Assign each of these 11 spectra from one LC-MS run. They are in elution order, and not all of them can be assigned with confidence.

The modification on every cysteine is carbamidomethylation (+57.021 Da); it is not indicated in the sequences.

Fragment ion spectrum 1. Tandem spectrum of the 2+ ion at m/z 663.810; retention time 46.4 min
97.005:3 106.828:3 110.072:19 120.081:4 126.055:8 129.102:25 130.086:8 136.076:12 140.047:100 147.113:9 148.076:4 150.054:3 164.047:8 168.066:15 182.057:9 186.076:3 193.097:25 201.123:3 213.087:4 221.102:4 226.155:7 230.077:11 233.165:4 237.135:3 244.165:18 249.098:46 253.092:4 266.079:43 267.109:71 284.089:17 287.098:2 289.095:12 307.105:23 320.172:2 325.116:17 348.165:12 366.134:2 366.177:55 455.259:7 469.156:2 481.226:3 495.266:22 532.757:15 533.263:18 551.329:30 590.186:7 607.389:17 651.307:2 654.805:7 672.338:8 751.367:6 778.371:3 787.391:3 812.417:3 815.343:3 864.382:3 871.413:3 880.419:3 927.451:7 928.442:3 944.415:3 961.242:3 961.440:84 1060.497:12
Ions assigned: y1 +K = 147.113; y7 = 864.382; y8 +P = 961.440; y8++ = 481.226; b2 +EH = 267.109; b3 +V = 366.177; y1-H2O = 129.102; y1-NH3 = 130.086; y8-NH3 = 944.415; b2-H2O = 249.098; b3-H2O = 348.165; precursor-H2O++ = 654.805; imm H = 110.072
Candidate: EHVPNSECNIK, probability 90%
Modified residues: only the fixed ones | Explained intensity: 38% | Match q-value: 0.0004 | From protein: Crk-like protein (NEMVEDRAFT_v1g233027, A7SCW1) | Order not fixed by the main ion series: E1-H2, N5-I10

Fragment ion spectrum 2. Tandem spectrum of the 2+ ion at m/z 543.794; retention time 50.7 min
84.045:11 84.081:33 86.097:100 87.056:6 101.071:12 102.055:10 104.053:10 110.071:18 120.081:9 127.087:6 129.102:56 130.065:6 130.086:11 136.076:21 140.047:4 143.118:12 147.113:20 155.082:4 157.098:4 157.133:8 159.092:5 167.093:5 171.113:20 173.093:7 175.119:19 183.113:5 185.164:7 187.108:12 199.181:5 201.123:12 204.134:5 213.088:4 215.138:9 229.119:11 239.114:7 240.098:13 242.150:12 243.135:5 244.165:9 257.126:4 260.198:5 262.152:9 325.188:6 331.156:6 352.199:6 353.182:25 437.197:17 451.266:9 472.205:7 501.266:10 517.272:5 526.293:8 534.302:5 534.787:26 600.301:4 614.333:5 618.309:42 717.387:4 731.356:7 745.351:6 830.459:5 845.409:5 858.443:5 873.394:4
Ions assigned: y1 +K = 147.113; y6 = 618.309; y7 +V = 717.387; y8 +L = 830.459; b2 +QQ = 257.126; y1-H2O = 129.102; y1-NH3 = 130.086; y6-H2O = 600.301; b2-H2O = 239.114; b2-NH3 = 240.098; b3-H2O = 352.199; b3-NH3 = 353.182; b4-H2O = 451.266; a1 = 101.071; precursor-H2O++ = 534.787; internal-PGTTD = 472.205; imm Q-NH3 = 84.045; imm K-NH3 = 84.081; imm L/I = 86.097
Candidate: QQLVPGTTDK, probability 90%
Modified residues: none | Explained intensity: 51% | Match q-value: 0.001 | From protein: Sidoreflexin (NEMVEDRAFT_v1g98958, A7RZJ3) | Order not fixed by the main ion series: P5-D9

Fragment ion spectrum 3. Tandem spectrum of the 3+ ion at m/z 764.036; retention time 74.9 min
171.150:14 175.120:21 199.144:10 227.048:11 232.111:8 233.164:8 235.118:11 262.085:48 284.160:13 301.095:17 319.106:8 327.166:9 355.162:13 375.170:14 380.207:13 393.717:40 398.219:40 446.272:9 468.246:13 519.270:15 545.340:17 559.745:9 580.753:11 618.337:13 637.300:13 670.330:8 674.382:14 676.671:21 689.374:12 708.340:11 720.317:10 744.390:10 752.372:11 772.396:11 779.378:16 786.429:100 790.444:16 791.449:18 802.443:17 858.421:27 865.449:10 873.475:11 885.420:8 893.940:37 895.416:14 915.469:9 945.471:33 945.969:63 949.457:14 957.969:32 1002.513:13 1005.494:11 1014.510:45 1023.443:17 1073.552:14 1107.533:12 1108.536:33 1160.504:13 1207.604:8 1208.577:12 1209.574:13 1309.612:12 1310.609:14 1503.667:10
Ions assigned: y1 +R = 175.120; y4 +TVA = 446.272; y5 +V = 545.340; y6 +E = 674.382; y7 +Q = 802.443; y8 +A = 873.475; y9 +E = 1002.513; y10 +A = 1073.552; b2 +VV = 199.144; b9++ = 559.745; a2 = 171.150
Candidate: VVEAYHMQCVAEAQEVTVAR, probability 90%
Modified residues: only the fixed ones | Explained intensity: 13% | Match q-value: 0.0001 | From protein: BRO1 domain-containing protein (NEMVEDRAFT_v1g183877, A7RZU6) | Order not fixed by the main ion series: E3-C9, T17-A19
Likely interfering peptide: TCLQAGDREEITEPAVCALR/3 at m/z 763.70, with b2 = 262.085; b3 = 375.170; y4 = 519.270; y5 = 618.337; y6 = 689.374; y7 = 786.429; y8 = 915.469; b10 = 1160.504; b13 = 1503.667

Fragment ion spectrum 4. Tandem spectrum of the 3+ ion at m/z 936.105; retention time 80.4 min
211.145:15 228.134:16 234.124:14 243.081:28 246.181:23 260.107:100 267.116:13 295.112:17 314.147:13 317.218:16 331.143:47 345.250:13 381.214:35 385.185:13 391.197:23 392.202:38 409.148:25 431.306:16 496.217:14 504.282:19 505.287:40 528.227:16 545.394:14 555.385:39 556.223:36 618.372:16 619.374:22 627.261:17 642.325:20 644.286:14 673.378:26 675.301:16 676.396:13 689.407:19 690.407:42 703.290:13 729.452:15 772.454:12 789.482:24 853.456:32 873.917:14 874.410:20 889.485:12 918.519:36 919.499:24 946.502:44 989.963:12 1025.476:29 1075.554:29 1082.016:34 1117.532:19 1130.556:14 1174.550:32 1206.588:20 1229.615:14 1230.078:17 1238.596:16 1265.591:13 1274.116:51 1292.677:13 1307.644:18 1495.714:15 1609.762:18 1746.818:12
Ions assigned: y2 +VK = 246.181; y3 +V = 345.250; y5 +PL = 555.385; y7 +SS = 729.452; y8 +C = 889.485; y9 +G = 946.502; y10 +E = 1075.554; y11 +M = 1206.588; y12 +T = 1307.644; y14 +ST = 1495.714; y15 +N = 1609.762; y16 +H = 1746.818; y16++ = 873.917; y18++ +TM = 989.963; y19++ +A = 1025.476; y20++ +I = 1082.016; y21++ +A = 1117.532; y22++ +N = 1174.550; y23++ +Q = 1238.596; y24++ +A = 1274.116; b2 +MQ = 260.107; b3 +A = 331.143; b6 +QNA = 644.286; y23-NH3++ = 1230.078; y24-NH3++ = 1265.591; b2-NH3 = 243.081; b5-NH3 = 556.223; b6-NH3 = 627.261; internal-PL = 211.145; internal-AQN = 314.147; internal-AQNA = 385.185
Candidate: MQAQNAIATMHNSTTMEGCSSPLVVK, probability 99%
Modified residues: only the fixed ones | Explained intensity: 53% | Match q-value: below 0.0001 | From protein: RRM domain-containing protein (NEMVEDRAFT_v1g140278, A7T0E1) | Order not fixed by the main ion series: M1-Q2, T9-M10, S13-T14, P22-L23, V25-K26

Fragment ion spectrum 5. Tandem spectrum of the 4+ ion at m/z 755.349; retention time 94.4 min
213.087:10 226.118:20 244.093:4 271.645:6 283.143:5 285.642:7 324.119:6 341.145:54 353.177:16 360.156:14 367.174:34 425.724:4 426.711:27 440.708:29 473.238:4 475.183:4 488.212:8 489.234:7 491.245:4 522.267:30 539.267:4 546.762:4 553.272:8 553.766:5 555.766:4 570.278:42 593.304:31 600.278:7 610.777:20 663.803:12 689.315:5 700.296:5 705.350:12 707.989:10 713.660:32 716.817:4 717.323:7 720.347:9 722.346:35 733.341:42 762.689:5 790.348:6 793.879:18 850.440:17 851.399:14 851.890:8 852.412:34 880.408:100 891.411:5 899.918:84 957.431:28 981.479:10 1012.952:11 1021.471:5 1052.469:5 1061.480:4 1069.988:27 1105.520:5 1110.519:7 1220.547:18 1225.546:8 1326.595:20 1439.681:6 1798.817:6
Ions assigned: y4 = 522.267; y5 +A = 593.304; y6 +E = 722.346; y7 +K = 850.440; y7++ = 425.724; y8 +M = 981.479; y8++ = 491.245; y9 +E = 1110.519; y9++ = 555.766; y10 +D = 1225.546; y11 +T = 1326.595; y11++ = 663.803; y12 +I = 1439.681; y12++ = 720.347; y13++ +F = 793.879; y14++ +D = 851.399; y15 +P = 1798.817; y15++ = 899.918; y15+++ = 600.278; y16++ +D = 957.431; y18++ +PQ = 1069.988; y18+++ = 713.660; y19+++ +F = 762.689; b4 = 570.278; b4++ = 285.642; b5 +Y = 733.341; b5++ = 367.174; b6 +F = 880.408; b6++ = 440.708; b7++ +P = 489.234; b8 +Q = 1105.520; b9 +D = 1220.547; b9++ = 610.777; b11++ +PD = 716.817; b12++ +F = 790.348; y9-H2O++ = 546.762; y15-NH3++ = 891.411; y17-NH3++ = 1012.952; y18-NH3++ = 1061.480; a5 = 705.350; a6 = 852.412; internal-DP = 213.087; internal-PQ = 226.118; internal-QD = 244.093; internal-PQD = 341.145; internal-PDF = 360.156; internal-PDFI = 473.238; internal-DPDF = 475.183; internal-FPQD = 488.212; internal-PDFITD = 689.315; internal-PQDPDF = 700.296; b11++ iso1 = 717.323
Candidate: FREHYFPQDPDFITDEMKEAPSYR, probability 99%
Modified residues: none | Explained intensity: 90% | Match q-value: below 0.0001 | From protein: Uncharacterized protein (NEMVEDRAFT_v1g60452, A7T4G1) | Order not fixed by the main ion series: F1-H4, P21-R24

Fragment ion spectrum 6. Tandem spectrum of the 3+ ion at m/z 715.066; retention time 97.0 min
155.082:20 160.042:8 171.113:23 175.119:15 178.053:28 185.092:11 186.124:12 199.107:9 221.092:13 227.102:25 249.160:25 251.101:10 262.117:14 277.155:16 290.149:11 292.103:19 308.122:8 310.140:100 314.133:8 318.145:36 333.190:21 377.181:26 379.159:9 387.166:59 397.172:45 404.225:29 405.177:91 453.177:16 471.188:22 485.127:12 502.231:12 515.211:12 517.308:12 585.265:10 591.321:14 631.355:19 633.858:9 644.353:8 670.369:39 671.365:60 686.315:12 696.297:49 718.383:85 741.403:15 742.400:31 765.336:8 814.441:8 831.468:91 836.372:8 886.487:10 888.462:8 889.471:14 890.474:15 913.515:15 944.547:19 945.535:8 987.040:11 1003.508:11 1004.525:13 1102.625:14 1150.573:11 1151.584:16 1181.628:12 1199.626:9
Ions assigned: y1 +R = 175.119; y3 +AS = 333.190; y4 +A = 404.225; y5 +I = 517.308; y6 +N = 631.355; y7 +S = 718.383; y8 +L = 831.468; y9 +I = 944.547; y11 +GT = 1102.625; y19++ = 987.040; b2 +VA = 171.113; b9 = 913.515; y8-NH3 = 814.441; y13-H2O++ = 671.365; b12-H2O = 1181.628; b12-H2O++ = 591.321
Candidate: VAFGKPLAEQGTILSNIAASR, probability 99%
Modified residues: none | Explained intensity: 31% | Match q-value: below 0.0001 | From protein: Acyl-CoA dehydrogenase family member 10 (NEMVEDRAFT_v1g102677, A7S305) | Order not fixed by the main ion series: V1-A2, F3-E9, G11-T12, A19-S20

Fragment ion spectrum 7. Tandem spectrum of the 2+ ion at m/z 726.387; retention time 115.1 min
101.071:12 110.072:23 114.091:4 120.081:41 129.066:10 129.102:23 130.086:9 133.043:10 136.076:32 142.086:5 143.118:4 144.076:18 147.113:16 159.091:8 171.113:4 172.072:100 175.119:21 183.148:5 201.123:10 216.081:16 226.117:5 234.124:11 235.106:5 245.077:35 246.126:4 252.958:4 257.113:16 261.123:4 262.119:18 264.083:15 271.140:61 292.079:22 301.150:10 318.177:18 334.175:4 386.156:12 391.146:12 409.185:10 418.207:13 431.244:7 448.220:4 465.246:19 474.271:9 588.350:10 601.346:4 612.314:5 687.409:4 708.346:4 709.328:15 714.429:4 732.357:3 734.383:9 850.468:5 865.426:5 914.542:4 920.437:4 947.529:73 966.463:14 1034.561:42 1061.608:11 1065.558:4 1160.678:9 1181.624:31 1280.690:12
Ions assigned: y1 +K = 147.113; y3 +HF = 431.244; y5 +GL = 601.346; y6 +I = 714.429; y8 +SL = 914.542; y9 +F = 1061.608; y10 +V = 1160.678; b2 +CM = 292.079; b3 +V = 391.146; y1-H2O = 129.102; y1-NH3 = 130.086; a1 = 133.043; a2 = 264.083; imm H = 110.072; imm F = 120.081
Candidate: CMVFSLIGLHFK, probability 90%
Modified residues: only the fixed ones | Explained intensity: 22% | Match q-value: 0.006 | From protein: Uncharacterized protein (NEMVEDRAFT_v1g200013, A7RP78) | Order not fixed by the main ion series: C1-M2, S5-L6, G8-L9, H10-F11

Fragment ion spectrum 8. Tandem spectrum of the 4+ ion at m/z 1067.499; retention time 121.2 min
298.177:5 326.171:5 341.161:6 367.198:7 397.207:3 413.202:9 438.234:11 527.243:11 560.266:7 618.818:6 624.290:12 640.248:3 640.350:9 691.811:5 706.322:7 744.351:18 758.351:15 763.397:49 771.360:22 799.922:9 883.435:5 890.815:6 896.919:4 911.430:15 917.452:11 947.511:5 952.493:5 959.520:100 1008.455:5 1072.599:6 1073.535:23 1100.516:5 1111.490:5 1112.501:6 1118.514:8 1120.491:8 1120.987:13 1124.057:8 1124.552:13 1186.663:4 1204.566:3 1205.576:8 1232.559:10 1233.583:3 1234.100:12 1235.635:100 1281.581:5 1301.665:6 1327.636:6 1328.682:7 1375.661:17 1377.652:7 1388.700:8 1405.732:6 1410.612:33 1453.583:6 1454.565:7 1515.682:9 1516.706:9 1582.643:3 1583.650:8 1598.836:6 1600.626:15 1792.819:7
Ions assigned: y9 = 952.493; y12 +PSV = 1235.635; y14 +GI = 1405.732; b6 = 624.290; b7 +F = 771.360; b10 +PSY = 1118.514; b11 +Y = 1281.581; b12 +E = 1410.612; b26++ = 1516.706; y14-NH3 = 1388.700; b10-H2O = 1100.516; b19-H2O++ = 1112.501; internal-IPS = 298.177; internal-PWG = 341.161
Candidate: GCHLGVFPSYYEPWGYTRAECTVMGIPSVTTNLSGFGR, probability 60%; else other, probability 40%

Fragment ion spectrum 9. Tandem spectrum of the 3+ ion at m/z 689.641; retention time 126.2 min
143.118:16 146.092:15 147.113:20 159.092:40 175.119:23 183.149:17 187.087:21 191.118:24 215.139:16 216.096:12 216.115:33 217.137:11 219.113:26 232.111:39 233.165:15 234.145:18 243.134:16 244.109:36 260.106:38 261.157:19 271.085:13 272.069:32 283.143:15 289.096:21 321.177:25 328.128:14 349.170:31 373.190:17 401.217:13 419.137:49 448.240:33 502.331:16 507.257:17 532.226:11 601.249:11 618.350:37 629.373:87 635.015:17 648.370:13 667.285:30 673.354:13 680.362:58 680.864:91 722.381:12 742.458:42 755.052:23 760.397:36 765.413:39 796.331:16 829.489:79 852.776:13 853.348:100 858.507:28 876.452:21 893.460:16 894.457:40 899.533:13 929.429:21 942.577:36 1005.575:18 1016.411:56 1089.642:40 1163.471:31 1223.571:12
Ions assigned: y1 +K = 147.113; y2 +S = 234.145; y3 +S = 321.177; y4 +W = 507.257; y5 +C = 667.285; y6 +E = 796.331; y7 +G = 853.348; y8 +Y = 1016.411; y9 +F = 1163.471; b2 +GW = 244.109; a2 = 216.115; imm W = 159.092
Candidate: GWNTFGLQFYGECWSSK, probability 99%
Modified residues: only the fixed ones | Explained intensity: 23% | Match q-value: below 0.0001 | From protein: Uncharacterized protein (NEMVEDRAFT_v1g243529, A7S8B2) | Order not fixed by the main ion series: G1-W2, N3-Q8

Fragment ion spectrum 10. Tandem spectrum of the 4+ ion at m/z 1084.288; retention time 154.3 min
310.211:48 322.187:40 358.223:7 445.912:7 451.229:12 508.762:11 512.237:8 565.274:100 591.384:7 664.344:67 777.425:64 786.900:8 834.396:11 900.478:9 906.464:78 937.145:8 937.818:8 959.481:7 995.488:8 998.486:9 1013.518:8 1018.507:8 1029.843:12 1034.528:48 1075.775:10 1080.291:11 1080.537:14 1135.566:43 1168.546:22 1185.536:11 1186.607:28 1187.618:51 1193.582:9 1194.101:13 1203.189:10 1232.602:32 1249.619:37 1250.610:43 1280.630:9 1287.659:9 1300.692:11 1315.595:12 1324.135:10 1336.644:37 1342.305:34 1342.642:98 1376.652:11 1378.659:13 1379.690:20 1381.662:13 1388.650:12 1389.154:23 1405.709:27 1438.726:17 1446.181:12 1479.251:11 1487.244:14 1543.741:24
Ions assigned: y2 +FR = 322.187; y3 +E = 451.229; y4 +N = 565.274; y5 +V = 664.344; y6 +L = 777.425; y7 +E = 906.464; y8 +Q = 1034.528; y9 +T = 1135.566; y10 +N = 1249.619; y11 +E = 1378.659; y20++ = 1232.602; y23++ +NAI = 1381.662; y25+++ +YL = 1013.518; y34+++ = 1342.305; b3 +LPV = 310.211; b6 +PAL = 591.384; b11 = 1168.546; b14++ +KYL = 786.900; b25+++ = 937.145; y8-H2O++ = 508.762; y21-NH3++ = 1280.630; internal-PALDD = 512.237; y34+++ iso1 = 1342.642
Candidate: LPVPALDDTMDKYLNAIRPLINDDDFENTQELVNEFR, probability 90%
Modified residues: none | Explained intensity: 60% | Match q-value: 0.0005 | From protein: Choline/carnitine acyltransferase domain-containing protein (NEMVEDRAFT_v1g95805, A7RW65) | Order not fixed by the main ion series: L1-V3, P4-L6, D7-D11, Y13-L14, N15-I17, R18-D25, F36-R37

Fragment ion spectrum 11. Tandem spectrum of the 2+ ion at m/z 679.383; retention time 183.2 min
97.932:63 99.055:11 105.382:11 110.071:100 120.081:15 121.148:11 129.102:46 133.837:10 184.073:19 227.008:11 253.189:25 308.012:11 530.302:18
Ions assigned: y5 = 530.302; y1-H2O = 129.102; imm F = 120.081
Candidate: KFELGRPPANTK, probability 60%; else other, probability 40%

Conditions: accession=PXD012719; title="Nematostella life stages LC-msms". This one is from Nematostella vectensis. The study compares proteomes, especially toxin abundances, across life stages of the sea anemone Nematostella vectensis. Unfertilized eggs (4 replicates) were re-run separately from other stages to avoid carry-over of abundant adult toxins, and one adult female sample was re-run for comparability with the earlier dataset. Protein digestion was performed with trypsin. Mass spectrometer Q Exactive, fragmentation HCD.